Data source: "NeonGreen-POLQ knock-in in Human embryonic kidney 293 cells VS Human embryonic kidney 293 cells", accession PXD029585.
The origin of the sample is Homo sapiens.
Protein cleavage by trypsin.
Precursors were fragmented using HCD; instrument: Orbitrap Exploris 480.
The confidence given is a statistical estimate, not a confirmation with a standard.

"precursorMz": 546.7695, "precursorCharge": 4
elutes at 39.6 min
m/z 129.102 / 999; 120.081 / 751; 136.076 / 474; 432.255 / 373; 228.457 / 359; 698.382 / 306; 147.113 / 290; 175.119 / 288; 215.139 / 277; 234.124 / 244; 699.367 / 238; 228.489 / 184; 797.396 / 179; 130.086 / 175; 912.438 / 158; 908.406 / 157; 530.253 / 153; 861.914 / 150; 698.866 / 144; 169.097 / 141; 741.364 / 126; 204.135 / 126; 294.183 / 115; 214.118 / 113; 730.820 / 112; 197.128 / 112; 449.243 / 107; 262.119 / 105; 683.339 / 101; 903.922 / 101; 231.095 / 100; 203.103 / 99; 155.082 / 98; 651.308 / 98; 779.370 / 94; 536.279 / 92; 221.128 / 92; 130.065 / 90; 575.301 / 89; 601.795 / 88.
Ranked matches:
1) VNFTEIDKNSKEQDNQFK | confident
Calculated monoisotopic mass: 2183.0495 Da
Backbone bonds with an ion: 11 of 17
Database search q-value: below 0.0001
Protein match: ATPase family gene 2 protein homolog A (AFG2A, Q8NB90)
Labelled peaks:
* 147.11 = y(1)
* 294.18 = y(2)
* 536.28 = y(4)
* 651.31 = y(5)
* 779.37 = y(6)
* 908.41 = y(7)
* 683.34 = y(11)^2+
* 797.40 = y(13)^2+
* 861.91 = y(14)^2+
* 912.44 = y(15)^2+
* 214.12 = b(2)
* 129.10 = y(1)-18
* 130.09 = y(1)-17
* 903.92 = y(15)-17^2+
* 120.08 = immonium F